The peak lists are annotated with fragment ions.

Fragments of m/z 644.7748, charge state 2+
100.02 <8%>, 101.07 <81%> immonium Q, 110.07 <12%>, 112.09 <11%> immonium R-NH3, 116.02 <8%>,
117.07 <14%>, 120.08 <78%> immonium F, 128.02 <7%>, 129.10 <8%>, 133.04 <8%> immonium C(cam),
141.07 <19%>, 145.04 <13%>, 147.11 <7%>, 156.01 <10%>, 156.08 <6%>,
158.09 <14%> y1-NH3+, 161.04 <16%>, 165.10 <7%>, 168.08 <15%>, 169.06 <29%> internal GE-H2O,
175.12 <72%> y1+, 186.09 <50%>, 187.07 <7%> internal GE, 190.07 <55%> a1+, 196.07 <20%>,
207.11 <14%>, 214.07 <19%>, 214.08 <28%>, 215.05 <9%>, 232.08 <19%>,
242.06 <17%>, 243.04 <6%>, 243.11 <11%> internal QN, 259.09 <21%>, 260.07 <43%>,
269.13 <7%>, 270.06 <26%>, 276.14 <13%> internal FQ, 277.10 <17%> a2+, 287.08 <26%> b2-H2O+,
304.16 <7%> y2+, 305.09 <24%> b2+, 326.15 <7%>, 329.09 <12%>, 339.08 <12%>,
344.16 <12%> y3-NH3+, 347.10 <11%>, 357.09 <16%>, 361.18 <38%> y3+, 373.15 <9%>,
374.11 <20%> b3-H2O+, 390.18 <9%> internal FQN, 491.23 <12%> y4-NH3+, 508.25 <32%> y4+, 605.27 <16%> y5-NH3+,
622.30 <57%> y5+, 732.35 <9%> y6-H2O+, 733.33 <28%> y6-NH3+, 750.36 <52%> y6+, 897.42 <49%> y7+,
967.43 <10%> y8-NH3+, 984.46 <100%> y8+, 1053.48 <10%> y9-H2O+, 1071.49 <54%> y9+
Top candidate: [+57.0215]-C[+57.0215]SSFQNFGER
Confidence in the match: moderate, 75%
Other candidates: none of these (very low, 25%)
Neutral mass: 1287.535 Da

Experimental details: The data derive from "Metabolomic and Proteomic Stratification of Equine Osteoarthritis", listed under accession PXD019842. The sample derives from Equus caballus. Experimental condition: material: synovial fluid; extract: native (no depletion). The digest was prepared with trypsin. Tandem mass spectra were obtained on Q Exactive.